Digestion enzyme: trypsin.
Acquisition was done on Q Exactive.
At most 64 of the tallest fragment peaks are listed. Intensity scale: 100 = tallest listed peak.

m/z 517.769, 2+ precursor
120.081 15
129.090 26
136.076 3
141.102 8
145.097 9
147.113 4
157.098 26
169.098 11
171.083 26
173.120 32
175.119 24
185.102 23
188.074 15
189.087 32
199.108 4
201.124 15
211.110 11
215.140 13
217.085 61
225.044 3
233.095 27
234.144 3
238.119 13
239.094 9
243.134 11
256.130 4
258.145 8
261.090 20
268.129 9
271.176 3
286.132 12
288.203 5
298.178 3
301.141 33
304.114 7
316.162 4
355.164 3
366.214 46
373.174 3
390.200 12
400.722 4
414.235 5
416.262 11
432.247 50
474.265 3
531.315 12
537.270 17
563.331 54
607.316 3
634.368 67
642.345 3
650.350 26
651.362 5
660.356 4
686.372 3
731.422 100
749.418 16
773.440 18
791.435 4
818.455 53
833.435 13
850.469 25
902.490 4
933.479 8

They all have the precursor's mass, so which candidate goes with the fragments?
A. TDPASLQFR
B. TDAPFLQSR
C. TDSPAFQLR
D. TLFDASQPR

Choice C, TDSPAFQLR.

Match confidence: 0.99
Peak assignments:
120.081 → imm F
141.102 → int PA-CO
169.098 → int PA
175.119 → y1
189.087 → a2
217.085 → b2
238.119 → int SPA-H2O
256.130 → int SPA
271.176 → y2-NH3
288.203 → y2
304.114 → b3
366.214 → y6++
400.722 → y7-H2O++
416.262 → y3
563.331 → y4
634.368 → y5
731.422 → y6
818.455 → y7
933.479 → y8
Looks chimeric with: MELEVPTSK (2+), giving y1 147.113, y2 234.144, b2 261.090, y4 432.247, y5 531.315, y6 660.356, y7 773.440, y8 902.490